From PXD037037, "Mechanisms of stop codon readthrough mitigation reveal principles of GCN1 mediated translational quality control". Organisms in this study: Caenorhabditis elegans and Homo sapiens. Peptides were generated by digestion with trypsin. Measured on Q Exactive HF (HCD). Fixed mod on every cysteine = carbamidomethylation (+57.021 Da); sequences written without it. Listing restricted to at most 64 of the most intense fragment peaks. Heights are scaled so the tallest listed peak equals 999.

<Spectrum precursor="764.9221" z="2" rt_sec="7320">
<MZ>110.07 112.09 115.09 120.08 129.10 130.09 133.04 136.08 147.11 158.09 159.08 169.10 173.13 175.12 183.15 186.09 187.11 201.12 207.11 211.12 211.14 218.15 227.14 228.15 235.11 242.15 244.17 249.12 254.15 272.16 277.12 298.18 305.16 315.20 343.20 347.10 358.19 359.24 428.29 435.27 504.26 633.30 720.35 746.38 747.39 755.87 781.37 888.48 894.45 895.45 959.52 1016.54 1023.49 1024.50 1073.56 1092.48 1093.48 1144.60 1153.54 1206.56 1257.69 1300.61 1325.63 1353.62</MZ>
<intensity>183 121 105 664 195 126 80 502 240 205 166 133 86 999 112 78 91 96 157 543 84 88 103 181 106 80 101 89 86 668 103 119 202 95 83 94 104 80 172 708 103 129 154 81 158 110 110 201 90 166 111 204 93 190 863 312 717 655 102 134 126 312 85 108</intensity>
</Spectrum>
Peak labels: y1 175.12; y3 359.24; y8 888.48; y9 959.52; y10 1016.54; y11 1073.56; y12 1144.60; y13 1257.69; b2 159.08; b3 272.16; y1-17 158.09; y2-18 228.15; b3-18 254.15; a3 244.17; int AGG 186.09; int LAG 242.15; imm. R-17 112.09
Putative peptide: TGLLAGGASAEIELAR, probability 99%
PTMs: none
Chemical formula: C65H113N19O23
Monoisotopic mass: 1527.8257 Da
Error: +2.6 ppm
Cleavages seen: 9 of 15
Protein: Pyruvate kinase (pyk-1, B7WNA0)
Residues: 503-518
Taxon: Caenorhabditis elegans
Measured neutral mass: 1527.830 Da
Stretches of unproven order: T1-G2, S9-E13, L14-A15